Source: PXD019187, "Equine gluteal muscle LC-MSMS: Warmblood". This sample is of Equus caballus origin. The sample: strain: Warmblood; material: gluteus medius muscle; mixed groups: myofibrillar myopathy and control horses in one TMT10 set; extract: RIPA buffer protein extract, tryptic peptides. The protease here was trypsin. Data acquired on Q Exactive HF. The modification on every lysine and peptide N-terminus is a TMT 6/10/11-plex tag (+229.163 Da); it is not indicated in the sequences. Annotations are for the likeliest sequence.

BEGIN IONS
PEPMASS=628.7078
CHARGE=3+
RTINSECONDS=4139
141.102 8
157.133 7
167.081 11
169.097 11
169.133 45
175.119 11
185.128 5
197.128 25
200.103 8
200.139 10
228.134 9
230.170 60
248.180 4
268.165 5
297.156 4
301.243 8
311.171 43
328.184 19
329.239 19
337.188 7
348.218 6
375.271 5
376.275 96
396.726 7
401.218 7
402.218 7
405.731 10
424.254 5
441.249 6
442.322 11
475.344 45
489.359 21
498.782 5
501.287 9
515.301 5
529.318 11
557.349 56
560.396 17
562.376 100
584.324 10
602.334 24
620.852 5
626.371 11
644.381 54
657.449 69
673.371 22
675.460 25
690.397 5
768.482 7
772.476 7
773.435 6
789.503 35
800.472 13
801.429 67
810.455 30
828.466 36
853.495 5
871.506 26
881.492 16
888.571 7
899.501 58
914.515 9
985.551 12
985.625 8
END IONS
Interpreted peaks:
141.102,internal AP-CO
169.097,internal AP
169.133,internal PV-CO
197.128,internal PV
200.139,internal NL-CO
228.134,internal NL
230.170,tag ion
268.165,internal APV
301.243,a1
311.171,internal PVN
329.239,b1
376.275,y1
424.254,internal PVNL
442.322,b2
475.344,y2
557.349,b3
562.376,y3
626.371,b4-H2O
644.381,b4
657.449,y4-H2O
675.460,y4
772.476,y5-NH3
789.503,y5
800.472,a6
810.455,b6-H2O
828.466,b6
871.506,a7
881.492,b7-H2O
888.571,y6
899.501,b7
985.625,y7
Call: VLDSPSAPVNLSVK
Assignment confidence: very high
Modifications: only the fixed ones
Formula: C79[13C]8H148N18[15N]2O25
Calculated mass: 1883.1134 Da
Bond coverage: 12 of 13
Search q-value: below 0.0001
Protein: Titin (TTN, A0A5F5PKC5)
Protein positions: 26085-26098
Species: Equus caballus
Residues whose order the peaks leave open: P5-S6
Likely interfering peptide: GDVTAQIALQPALK [z=3] - b2 402.218, y2 489.359, b3 501.287, y3 560.396, b4 602.334, b5 673.371, b6 801.429, b7 914.515, b8 985.551